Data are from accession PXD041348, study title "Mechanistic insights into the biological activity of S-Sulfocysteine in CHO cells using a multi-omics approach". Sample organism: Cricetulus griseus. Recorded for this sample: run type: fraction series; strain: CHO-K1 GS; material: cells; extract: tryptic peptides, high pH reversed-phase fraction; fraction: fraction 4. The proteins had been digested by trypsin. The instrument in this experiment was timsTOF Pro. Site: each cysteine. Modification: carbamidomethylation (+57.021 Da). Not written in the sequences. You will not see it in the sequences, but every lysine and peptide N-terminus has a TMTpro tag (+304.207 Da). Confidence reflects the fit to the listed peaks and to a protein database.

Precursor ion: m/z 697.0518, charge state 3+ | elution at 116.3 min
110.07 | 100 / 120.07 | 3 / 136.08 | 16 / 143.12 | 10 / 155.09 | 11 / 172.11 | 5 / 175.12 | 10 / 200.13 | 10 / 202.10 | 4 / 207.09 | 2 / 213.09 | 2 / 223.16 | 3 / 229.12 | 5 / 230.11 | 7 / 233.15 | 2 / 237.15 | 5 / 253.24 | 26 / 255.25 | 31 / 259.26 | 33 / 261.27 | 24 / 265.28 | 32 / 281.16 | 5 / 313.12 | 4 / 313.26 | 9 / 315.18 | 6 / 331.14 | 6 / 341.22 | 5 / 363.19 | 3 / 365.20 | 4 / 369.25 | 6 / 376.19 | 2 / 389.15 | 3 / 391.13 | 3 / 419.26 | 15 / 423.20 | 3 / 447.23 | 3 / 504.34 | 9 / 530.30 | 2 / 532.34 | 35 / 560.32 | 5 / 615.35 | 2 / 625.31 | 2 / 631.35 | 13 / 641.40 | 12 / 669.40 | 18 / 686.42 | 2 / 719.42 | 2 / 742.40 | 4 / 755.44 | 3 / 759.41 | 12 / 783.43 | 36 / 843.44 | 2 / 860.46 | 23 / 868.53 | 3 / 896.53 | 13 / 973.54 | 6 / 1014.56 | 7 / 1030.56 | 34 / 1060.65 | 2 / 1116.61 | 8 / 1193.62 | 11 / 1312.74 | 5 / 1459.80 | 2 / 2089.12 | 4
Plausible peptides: {"NLHNLYGLTQAIASNR": "99%"}
Chemical formula: C85[13C]7H150N26[15N]2O27 | Calculated monoisotopic mass: 2088.1401 Da | Precursor mass error: -3.1 ppm | Matched intensity: 60% | Cleavages seen: 14 of 15 | Residues the ladder does not order: S14-N15
Fragment annotation: imm(H) = 110.07, imm(Y) = 136.08, y1 = 175.12, internal-TQ = 230.11, internal-LHN = 365.20, y3 = 376.19, b1 = 419.26, y4 = 447.23, a2 = 504.34, b6 2+ = 530.30, b2 = 532.34, y5 = 560.32, b8 2+ = 615.35, y6 = 631.35, a3 = 641.40, b3 = 669.40, y7-NH3 = 742.40, a4 = 755.44, y7 = 759.41, b4 = 783.43, y8-NH3 = 843.44, y8 = 860.46, a5 = 868.53, b5 = 896.53, y9 = 973.54, y10 = 1030.56, b7 = 1116.61, y11 = 1193.62, b9-H2O = 1312.74